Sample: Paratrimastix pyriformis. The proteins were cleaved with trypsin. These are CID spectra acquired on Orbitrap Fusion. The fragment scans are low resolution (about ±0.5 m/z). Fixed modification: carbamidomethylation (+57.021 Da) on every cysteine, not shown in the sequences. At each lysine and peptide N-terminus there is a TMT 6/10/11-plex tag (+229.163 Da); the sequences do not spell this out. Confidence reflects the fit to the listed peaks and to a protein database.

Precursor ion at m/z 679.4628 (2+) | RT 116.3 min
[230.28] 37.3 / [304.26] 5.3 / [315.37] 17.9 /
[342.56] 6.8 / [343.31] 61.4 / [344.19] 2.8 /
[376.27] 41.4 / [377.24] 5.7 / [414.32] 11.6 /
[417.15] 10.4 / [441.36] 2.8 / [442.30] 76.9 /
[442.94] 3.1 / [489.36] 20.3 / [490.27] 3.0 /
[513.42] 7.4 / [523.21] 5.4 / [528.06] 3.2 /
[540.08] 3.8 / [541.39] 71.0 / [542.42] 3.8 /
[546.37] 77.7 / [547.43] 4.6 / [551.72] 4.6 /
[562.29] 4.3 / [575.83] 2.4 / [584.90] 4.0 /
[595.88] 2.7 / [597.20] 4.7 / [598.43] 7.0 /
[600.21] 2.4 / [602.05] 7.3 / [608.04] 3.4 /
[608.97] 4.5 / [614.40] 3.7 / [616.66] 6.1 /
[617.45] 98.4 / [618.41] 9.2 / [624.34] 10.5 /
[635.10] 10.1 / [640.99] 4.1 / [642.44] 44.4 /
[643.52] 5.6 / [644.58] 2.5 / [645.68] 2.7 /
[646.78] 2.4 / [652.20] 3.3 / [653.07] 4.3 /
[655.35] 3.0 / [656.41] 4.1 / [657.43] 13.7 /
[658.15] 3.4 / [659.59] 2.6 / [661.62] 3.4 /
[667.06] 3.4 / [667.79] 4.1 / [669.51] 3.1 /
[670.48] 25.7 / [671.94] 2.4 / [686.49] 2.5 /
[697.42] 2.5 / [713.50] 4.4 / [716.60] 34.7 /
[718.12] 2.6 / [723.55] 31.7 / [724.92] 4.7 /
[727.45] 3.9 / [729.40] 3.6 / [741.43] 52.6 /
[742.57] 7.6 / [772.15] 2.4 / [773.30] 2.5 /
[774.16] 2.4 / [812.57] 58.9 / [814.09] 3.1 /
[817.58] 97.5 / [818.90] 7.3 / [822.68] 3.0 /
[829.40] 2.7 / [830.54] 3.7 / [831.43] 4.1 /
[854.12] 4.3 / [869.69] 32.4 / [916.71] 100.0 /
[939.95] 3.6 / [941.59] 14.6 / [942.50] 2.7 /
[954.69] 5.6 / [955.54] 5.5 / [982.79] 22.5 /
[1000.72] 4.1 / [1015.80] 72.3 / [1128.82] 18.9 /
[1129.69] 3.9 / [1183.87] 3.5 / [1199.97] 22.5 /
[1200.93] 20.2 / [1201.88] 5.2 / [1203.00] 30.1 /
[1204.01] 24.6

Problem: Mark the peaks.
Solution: [(916.71, "y7"), (617.45, "y4"), (817.58, "y6"), (546.37, "y3"), (442.30, "b2"), (1015.80, "y8"), (541.39, "b3"), (343.31, "b1"), (812.57, "b6"), (741.43, "b5"), (642.44, "b4"), (376.27, "y1"), (716.60, "y5"), (869.69, "b7"), (723.55, "b5-18"), (670.48, "parent-18(2+)"), (982.79, "b8"), (489.36, "y2"), (315.37, "a1"), (414.32, "a2"), (624.34, "b4-18"), (618.41, "y4 13C"), (742.57, "b5 13C"), (513.42, "a3"), (377.24, "y1 13C"), (954.69, "a8"), (643.52, "b4 13C"), (547.43, "y3 13C"), (713.50, "a5"), (542.42, "b3 13C"), (490.27, "y2 13C")]

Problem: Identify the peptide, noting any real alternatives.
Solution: LVVTVAGLK
Posterior probability: 99%